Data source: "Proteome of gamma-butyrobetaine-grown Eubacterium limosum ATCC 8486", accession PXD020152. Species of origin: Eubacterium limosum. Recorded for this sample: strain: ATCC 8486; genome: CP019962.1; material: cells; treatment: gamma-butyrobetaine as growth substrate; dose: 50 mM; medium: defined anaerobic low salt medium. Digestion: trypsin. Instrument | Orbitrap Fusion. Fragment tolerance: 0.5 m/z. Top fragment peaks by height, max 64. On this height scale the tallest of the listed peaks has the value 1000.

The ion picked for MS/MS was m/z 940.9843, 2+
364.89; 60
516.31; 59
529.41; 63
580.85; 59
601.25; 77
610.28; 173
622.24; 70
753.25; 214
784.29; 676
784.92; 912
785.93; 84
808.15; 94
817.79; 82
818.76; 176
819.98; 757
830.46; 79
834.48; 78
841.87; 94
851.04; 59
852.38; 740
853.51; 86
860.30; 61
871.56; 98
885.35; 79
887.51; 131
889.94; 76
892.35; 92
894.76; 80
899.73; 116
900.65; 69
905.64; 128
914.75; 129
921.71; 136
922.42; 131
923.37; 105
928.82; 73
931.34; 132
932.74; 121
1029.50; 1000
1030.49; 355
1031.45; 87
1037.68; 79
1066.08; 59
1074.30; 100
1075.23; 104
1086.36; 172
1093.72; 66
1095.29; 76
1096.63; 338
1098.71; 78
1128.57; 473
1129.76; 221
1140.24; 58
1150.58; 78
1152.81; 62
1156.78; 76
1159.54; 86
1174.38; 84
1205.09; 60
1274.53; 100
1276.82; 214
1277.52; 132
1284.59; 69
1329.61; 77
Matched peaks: 1029.50 = y10, 1128.57 = y11, 1284.59 = y13, 784.29 = y16^2, 819.98 = y17^2, 753.25 = b8, 852.38 = b9, 834.48 = b9-H2O, 853.51 = b9 isotope, 1030.49 = y10 isotope, 1129.76 = y11 isotope
Candidate sequences:
1. IEAPGEGVVPEQSAIDAAK	90%
Error: +0.7 ppm
Explained intensity: 43%
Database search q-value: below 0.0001
Order taken from the database: I1-E2, P4-E6, G7-V8, P10-K19